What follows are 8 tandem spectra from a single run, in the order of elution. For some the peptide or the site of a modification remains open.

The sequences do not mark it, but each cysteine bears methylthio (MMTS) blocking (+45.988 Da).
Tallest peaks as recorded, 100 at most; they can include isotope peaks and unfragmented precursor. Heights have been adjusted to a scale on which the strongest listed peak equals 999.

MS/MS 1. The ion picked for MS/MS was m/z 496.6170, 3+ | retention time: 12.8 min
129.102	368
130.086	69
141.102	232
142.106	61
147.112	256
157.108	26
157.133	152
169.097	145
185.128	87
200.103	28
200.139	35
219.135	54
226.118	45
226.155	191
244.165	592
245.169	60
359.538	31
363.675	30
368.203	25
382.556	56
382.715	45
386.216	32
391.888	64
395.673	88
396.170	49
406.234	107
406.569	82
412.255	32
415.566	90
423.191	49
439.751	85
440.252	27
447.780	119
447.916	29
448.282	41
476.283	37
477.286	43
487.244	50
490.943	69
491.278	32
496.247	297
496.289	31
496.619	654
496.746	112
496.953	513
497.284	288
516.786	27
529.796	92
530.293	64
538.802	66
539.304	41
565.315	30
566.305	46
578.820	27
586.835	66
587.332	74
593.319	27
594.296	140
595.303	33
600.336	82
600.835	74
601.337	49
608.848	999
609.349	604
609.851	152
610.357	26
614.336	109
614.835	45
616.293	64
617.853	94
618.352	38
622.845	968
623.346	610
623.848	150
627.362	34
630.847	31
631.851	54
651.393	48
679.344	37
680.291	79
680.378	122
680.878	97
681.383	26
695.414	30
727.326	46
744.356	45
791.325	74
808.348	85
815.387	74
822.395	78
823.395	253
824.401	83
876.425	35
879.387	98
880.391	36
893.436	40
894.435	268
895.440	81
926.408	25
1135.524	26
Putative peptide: RAASPE[-18.0106]KRPTPAPK
Confidence: fair, 75%
Other possibilities: RAAS[-18.0106]PEKRPTPAPK, speculative, 15%
Localization is not certain.
Fragment assignments (first sequence):
b12^2: 622.845
prec^3: 496.619
b12^2+i: 623.346
y2: 244.165
prec^3+i: 496.953
y1-18: 129.102
prec^3+2i: 497.284
y1: 147.112
y2-18: 226.155
b12^2+2i: 623.848
b6: 594.296
y8^2: 447.780
b12-17^2: 614.336
b10-18^2: 529.796
b8^2: 439.751
b11^2: 587.332
prec-17^3: 490.943
y1-17: 130.086
b10^2: 538.802
b10-18^2+i: 530.293
y2+i: 245.169
a6: 566.305
b12-17^2+i: 614.835
y8^2+i: 448.282
b10^2+i: 539.304
b6+i: 595.303
b4: 386.216
prec-17^3+i: 491.278
y4: 412.255
b11-17^2: 578.820
b8^2+i: 440.252
b4-18: 368.203

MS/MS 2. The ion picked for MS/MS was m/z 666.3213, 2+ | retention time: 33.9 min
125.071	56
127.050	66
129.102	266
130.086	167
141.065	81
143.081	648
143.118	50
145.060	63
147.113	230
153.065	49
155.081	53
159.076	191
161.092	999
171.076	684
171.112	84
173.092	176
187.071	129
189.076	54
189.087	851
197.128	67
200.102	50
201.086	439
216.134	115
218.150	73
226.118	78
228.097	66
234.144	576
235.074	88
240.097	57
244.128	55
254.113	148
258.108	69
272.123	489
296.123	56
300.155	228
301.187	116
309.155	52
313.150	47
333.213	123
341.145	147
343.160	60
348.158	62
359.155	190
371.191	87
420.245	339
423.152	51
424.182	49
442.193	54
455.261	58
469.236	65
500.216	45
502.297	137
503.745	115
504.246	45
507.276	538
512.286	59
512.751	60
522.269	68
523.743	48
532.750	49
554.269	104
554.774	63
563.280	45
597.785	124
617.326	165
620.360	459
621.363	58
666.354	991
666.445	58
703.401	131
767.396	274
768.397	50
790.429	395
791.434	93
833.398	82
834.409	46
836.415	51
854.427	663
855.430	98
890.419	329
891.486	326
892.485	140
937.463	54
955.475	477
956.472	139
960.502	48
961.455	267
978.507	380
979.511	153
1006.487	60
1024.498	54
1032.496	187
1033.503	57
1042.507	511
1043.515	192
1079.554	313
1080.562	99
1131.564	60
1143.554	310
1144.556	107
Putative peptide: TSTSTSM[+15.9949]LSSVSK
Confidence: firm, 99%
Fragment assignments:
a2: 161.092
b2: 189.087
b2-18: 171.076
y8: 854.427
y2: 234.144
y5: 507.276
y10: 1042.507
b3-18: 272.123
y9: 955.475
y6: 620.360
y8-64: 790.429
y10-64: 978.507
y4: 420.245
y11-64: 1079.554
y11: 1143.554
y7: 767.396
y1-18: 129.102
y1: 147.113
y10+i: 1043.515
b4-18: 359.155
y1-17: 130.086
y10-64+i: 979.511
y9+i: 956.472
y7-64: 703.401
y3: 333.213
y2-18: 216.134
y11+i: 1144.556
y11-64+i: 1080.562
y8+i: 855.430
y8-64+i: 791.434
int. SM[+15.9949]: 235.074
y9-18^2: 469.236
int. SM[+15.9949]L: 348.158
y10-18^2: 512.751
y6+i: 621.363
y10-18: 1024.498
y9-18: 937.463
y8-18: 836.415
int. STSM[+15.9949]: 423.152
y7+i: 768.397
y11-18^2: 563.280

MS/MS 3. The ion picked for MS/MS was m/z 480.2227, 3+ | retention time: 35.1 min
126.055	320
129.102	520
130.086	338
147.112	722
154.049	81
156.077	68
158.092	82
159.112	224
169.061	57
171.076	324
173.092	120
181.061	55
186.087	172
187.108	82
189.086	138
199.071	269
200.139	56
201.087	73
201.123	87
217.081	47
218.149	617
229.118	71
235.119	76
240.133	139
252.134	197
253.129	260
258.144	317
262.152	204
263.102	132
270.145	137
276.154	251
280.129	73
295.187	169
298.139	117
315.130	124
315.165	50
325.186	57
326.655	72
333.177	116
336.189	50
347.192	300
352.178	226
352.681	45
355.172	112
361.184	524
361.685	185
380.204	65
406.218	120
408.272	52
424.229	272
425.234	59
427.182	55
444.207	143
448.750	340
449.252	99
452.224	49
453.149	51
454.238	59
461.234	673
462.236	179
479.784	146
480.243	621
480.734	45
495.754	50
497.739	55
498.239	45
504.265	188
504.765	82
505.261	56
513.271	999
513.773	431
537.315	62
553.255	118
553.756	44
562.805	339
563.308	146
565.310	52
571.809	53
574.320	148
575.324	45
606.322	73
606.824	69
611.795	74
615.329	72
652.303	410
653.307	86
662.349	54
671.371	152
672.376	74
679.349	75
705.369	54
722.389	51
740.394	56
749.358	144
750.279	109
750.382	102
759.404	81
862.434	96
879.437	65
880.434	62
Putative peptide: ESVERS[+79.9663]PLNAEK
Confidence: firm, 99%
Fragment assignments:
y9-98^2: 513.271
y1: 147.112
y4: 461.234
y1-18: 129.102
y9-98^2+i: 513.773
y8-98^2: 448.750
y10-98^2: 562.805
y1-17: 130.086
y2-18: 258.144
y3: 347.192
b2-18: 199.071
y2: 276.154
int. SV-28: 159.112
y4+i: 462.236
int. NA: 186.087
y6: 671.371
y5: 574.320
y10-98^2+i: 563.308
y4-17: 444.207
a2: 189.086
int. NAE: 315.130
int. AE-28: 173.092
y9-18^2: 553.255
b3-18: 298.139
b6-18: 750.279
y8-98^2+i: 449.252
int. VE-28: 201.123
int. SV: 187.108
int. NA-28: 158.092
y6+i: 672.376
y10^2: 611.795
int. AE: 201.087
y11-98^2: 606.322
int. VE: 229.118
y11-98^2+i: 606.824
int. PLN: 325.186
y7-98: 740.394
b4-18: 427.182
y8^2: 497.739
int. ERS[+79.9663]: 453.149
y6^2: 336.189
b2: 217.081
y8^2+i: 498.239
y5+i: 575.324
y9-18^2+i: 553.756

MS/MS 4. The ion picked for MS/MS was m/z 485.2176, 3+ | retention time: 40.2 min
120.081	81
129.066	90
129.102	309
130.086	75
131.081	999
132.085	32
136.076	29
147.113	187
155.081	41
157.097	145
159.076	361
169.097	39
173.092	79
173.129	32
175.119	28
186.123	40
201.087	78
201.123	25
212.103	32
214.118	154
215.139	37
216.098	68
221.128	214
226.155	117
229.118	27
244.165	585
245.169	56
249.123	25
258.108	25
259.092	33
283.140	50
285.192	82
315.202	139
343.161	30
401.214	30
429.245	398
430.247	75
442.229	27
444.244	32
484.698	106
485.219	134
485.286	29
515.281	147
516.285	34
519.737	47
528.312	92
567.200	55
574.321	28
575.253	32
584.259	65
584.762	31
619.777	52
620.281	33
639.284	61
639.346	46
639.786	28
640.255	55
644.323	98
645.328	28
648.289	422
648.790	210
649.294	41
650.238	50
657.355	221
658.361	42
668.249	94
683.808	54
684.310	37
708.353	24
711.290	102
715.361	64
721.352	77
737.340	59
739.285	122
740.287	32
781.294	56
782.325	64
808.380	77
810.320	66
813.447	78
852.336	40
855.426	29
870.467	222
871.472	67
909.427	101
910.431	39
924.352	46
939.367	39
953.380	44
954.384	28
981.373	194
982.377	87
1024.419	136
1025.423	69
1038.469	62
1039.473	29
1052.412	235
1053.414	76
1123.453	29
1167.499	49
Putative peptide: SAGAEETAAEAEAPK with a sodium ion in place of a proton (+21.982 Da) (unlocalised)
Confidence: good, 90%
Fragment assignments:
a2: 131.081
y2: 244.165
y13^2: 648.289
b2: 159.076
y1-18: 129.102
y13^2+i: 648.790
y1: 147.113
y5: 515.281
y3: 315.202
prec^3: 485.219
b8: 739.285
y2-18: 226.155
a8: 711.290
y6: 644.323
b7: 668.249
int. AG: 129.066
int. TA: 173.092
int. AE: 201.087
y1-17: 130.086
b3: 216.098
b9: 810.320
y11^2: 584.259
a9: 782.325
y7: 715.361
y10: 1038.469
y13-18^2: 639.284
y2+i: 245.169
b6: 567.200
a7: 640.255
y14^2: 683.808
y12^2: 619.777
b7-18: 650.238
y10^2: 519.737
int. TA-18: 155.081
y13^2+2i: 649.294
int. AP: 169.097
b10: 939.367
y14^2+i: 684.310
y5+i: 516.285
y12^2+i: 620.281
b8+i: 740.287
a2+i: 132.085
y4: 444.244
y11-18^2: 575.253
y11^2+i: 584.762
int. AAEA: 343.161
y10+i: 1039.473
y13-18^2+i: 639.786
y6+i: 645.328
int. GAE: 258.108

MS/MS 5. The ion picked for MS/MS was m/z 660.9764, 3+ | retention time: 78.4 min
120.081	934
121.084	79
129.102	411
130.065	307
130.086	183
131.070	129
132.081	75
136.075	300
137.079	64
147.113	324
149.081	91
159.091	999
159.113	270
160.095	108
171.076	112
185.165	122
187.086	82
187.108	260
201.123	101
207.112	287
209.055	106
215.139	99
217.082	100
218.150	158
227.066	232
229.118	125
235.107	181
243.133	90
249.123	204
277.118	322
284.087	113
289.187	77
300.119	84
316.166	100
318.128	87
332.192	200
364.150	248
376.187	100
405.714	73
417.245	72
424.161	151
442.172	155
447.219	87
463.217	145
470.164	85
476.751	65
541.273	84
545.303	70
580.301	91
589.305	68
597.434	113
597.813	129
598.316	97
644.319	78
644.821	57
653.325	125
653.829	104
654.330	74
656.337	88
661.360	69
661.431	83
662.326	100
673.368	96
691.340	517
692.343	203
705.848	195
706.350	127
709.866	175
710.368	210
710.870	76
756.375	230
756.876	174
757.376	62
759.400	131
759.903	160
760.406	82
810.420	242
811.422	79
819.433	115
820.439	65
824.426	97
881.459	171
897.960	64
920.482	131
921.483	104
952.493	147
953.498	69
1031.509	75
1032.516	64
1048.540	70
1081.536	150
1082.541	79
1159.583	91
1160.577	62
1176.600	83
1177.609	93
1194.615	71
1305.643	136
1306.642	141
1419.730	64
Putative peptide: EN[-17.0265]GWTSELEAAHQQGAAAK
Confidence: tentative, 40%
Fragment assignments:
immonium W: 159.091
y1-18: 129.102
y1: 147.113
y8: 810.420
b2: 227.066
y15^2: 756.375
y14^2: 705.848
y1-17: 130.086
y15^2+i: 756.876
y9: 881.459
y2: 218.150
a4: 442.172
y11: 1081.536
y10: 952.493
y13-17: 1306.642
y13-18: 1305.643
y12^2: 597.813
y14^2+i: 706.350
y13-18^2: 653.325
b3: 284.087
immonium W+i: 160.095
b2-18: 209.055
y13-18^2+i: 653.829
y2-17: 201.123
y12^2+i: 598.316
y7: 673.368
y12-18+i: 1177.609
y7-17: 656.337
int. TSE: 318.128
b4: 470.164
int. TSE-18: 300.119
y11^2: 541.273
y12-18: 1176.600
y11+i: 1082.541
y8+i: 811.422
y3: 289.187
y13-18^2+2i: 654.330
y8^2: 405.714
y5: 417.245
y12: 1194.615
y6: 545.303
y10+i: 953.498
y12-17^2: 589.305
y10^2: 476.751
y15^2+2i: 757.376

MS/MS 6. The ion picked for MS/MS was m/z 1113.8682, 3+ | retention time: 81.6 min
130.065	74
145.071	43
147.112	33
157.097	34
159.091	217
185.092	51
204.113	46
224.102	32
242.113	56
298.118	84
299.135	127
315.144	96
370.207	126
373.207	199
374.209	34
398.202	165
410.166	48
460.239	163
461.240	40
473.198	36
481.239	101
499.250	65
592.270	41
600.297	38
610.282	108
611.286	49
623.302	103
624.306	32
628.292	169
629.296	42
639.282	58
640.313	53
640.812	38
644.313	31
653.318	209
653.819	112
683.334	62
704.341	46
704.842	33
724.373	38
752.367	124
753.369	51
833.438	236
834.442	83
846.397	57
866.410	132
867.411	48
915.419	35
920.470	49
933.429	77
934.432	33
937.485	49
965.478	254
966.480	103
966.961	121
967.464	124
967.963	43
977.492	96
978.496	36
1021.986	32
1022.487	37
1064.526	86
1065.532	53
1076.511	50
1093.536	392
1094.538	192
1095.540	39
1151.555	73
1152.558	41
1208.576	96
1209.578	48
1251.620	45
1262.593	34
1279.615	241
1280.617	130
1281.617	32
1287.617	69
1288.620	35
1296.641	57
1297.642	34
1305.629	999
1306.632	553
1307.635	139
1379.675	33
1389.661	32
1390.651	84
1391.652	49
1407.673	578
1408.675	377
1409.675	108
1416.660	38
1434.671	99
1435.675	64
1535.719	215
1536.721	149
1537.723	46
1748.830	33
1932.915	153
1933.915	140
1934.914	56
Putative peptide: no reliable match

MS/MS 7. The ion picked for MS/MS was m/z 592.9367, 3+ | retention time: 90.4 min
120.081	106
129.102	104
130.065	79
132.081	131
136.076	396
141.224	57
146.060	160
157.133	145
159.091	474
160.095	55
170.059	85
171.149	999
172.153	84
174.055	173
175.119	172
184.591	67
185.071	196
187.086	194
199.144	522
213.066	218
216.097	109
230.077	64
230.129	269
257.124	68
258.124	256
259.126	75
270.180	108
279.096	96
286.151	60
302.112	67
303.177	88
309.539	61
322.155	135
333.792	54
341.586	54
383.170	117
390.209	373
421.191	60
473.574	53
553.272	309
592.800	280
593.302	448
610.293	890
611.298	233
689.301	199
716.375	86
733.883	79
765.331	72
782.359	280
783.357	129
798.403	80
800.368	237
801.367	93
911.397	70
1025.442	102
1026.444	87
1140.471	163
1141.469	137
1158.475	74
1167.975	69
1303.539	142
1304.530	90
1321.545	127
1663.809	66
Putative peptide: VVAWYDNEW[+3.9949]GYSQR
Confidence: good, 90%
Fragment assignments:
a2: 171.149
y5: 610.293
b2: 199.144
immonium W: 159.091
immonium Y: 136.076
y3: 390.209
y4: 553.272
y6-18: 782.359
int. AW-28: 230.129
int. AW: 258.124
y6: 800.368
y5+i: 611.298
y1: 175.119
y9-18: 1140.471
y10-18: 1303.539
y9-18+i: 1141.469
y6-18+i: 783.357
y10: 1321.545
int. SQ: 216.097
b3: 270.180
y8-18: 1025.442
int. YD: 279.096
y6+i: 801.367
y2: 303.177
y8-18+i: 1026.444
a2+i: 172.153
int. AW+i: 259.126
y9: 1158.475
y7-18: 911.397
int. DN: 230.077
y2-17: 286.151
immonium W+i: 160.095

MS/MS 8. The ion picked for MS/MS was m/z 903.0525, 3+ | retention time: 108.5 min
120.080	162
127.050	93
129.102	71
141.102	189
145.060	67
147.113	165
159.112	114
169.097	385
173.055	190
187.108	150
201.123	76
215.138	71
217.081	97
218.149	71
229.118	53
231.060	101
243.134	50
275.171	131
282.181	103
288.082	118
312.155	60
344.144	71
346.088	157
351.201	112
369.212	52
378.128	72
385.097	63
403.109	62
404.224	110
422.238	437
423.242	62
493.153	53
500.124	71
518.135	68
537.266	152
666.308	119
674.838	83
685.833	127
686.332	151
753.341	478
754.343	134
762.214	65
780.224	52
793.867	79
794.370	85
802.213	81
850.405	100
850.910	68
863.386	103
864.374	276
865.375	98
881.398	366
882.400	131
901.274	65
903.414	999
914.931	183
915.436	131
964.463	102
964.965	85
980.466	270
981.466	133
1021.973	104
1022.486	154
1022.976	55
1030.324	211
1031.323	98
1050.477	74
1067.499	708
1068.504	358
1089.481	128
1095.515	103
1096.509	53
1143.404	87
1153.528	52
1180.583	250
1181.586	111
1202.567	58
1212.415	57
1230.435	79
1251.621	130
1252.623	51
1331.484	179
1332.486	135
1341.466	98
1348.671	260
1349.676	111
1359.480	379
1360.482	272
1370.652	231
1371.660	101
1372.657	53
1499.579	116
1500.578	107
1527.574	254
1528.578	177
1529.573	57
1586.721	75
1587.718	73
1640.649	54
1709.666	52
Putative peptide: GDDDDFDVEISEPAISVQSEDFGAK with a sodium ion in place of a proton (+21.982 Da); the site is not settled
Confidence: good, 90%
Fragment assignments:
y10: 1067.499
y7: 753.341
y4: 422.238
int. PA: 169.097
b12: 1359.480
y8: 881.398
y10+i: 1068.504
y8-17: 864.374
b12+i: 1360.482
y9: 980.466
y13: 1348.671
b14: 1527.574
y11: 1180.583
b2: 173.055
int. PA-28: 141.102
y17^2: 914.931
a12: 1331.484
b14+i: 1528.578
y1: 147.113
immonium F: 120.080
int. DDD: 346.088
y5: 537.266
int. SV: 187.108
a12+i: 1332.486
y7+i: 754.343
y9+i: 981.466
y3: 275.171
y17^2+i: 915.436
y8+i: 882.400
y12: 1251.621
y6: 666.308
b3: 288.082
a14: 1499.579
int. SV-28: 159.112
y11+i: 1181.586
y13+i: 1349.676
a14+i: 1500.578
y19^2: 1021.973
y20^2: 1095.515
int. PAI: 282.181
y8-18: 863.386
y18^2: 964.463
int. DD: 231.060
y16^2: 850.405
b12-18: 1341.466
y8-17+i: 865.375
int. SE: 217.081
y15^2+i: 794.370
y18^2+i: 964.965
y13^2: 674.838
y15^2: 793.867
y2-17: 201.123
y15: 1586.721
y10-17: 1050.477
y15+i: 1587.718
int. DDF: 378.128
int. EI-28: 215.138
y1-18: 129.102
y2: 218.149
b5-18: 500.124
int. DVE: 344.144
y16^2+i: 850.910
b5: 518.135
a2: 145.060
b7-18: 762.214
b4-18: 385.097
b4: 403.109
y4+i: 423.242
b14+2i: 1529.573
b15: 1640.649
int. DDDF: 493.153
int. VE: 229.118
b16-18: 1709.666
b7: 780.224
int. PAIS: 369.212
y12+i: 1252.623
int. EI: 243.134

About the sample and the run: Organism of origin: Marchantia polymorpha. Proteolytic enzyme: trypsin. For these measurements the instrument was Orbitrap Exploris 480 and fragmentation was done by HCD.